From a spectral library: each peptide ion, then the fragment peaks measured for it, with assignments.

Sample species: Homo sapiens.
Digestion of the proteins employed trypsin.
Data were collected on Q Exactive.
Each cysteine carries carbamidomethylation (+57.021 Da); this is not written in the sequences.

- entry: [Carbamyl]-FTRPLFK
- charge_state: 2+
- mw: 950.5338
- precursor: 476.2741
m/e       Height    assignment
-----------------------------
120.081   13        imm. F
129.102   6         y1-H2O
130.087   6         y1-NH3
147.113   7         y1
163.087   6         a1
191.082   2         b1
199.181   2
201.124   8
211.144   1         int. PL
227.176   2
241.130   1
263.103   2
276.175   2
284.124   2
294.183   10        y2
347.193   3
376.185   2
405.224   5
431.205   3         b3-NH3
448.231   23        b3
454.772   19
504.319   10        y4
587.367   16
615.363   26
630.373   57        a5
633.372   10
643.405   6
658.369   79        b5
722.370   14
734.435   36
744.440   19        y6-NH3
761.463   79        y6
777.443   100       a6
805.436   46        b6
Estimated confidence: 0.85

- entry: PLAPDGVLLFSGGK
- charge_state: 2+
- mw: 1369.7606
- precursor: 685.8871
m/e       Height    assignment
-----------------------------
183.149   8         a2
211.144   11        b2
246.090   2
282.181   6         b3
315.111   2
341.182   2
348.188   4         y4
369.176   3         int. PDGV
435.168   2
482.261   3         int. PDGVL
495.256   10        y5
545.301   7         y11(2+)
564.313   7
595.347   4         int. PDGVLL
608.339   11        y6
679.340   4
721.424   19        y7
793.382   22
877.514   22        y9
892.453   27
992.538   22        y10
1039.521  18
1089.593  100       y11
1126.551  34
1160.630  39        y12
Estimated confidence: 0.99

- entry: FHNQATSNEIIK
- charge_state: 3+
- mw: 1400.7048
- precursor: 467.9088
m/e       Height    assignment
-----------------------------
120.081   13        imm. F
129.103   2         y1-H2O
130.086   1         y1-NH3
136.076   2
147.113   2         y1
155.082   3
171.077   5
171.149   2
175.119   3
199.144   2
210.025   3
212.020   3
226.119   4
250.124   2
255.144   1
260.197   4         y2
264.123   1         b4(2+)
269.114   6
277.130   4
283.140   7
285.135   10        b2
290.151   3
294.181   1
318.145   6
331.125   5         int. SNE
357.177   3         int. NEI
368.230   21
369.196   7
373.282   3         y3
375.198   3
383.702   22
396.227   11
399.178   6         b3
407.201   4
415.701   67
427.702   3
444.209   6         int. SNEI
447.015   4
453.208   20
490.227   17
513.292   5
527.237   18        b4
538.299   21
542.271   20
566.294   29
574.270   68
598.274   8         b5
616.366   10        y5
703.399   39        y6
766.396   48
804.447   43        y7
830.394   100
Estimated confidence: 0.99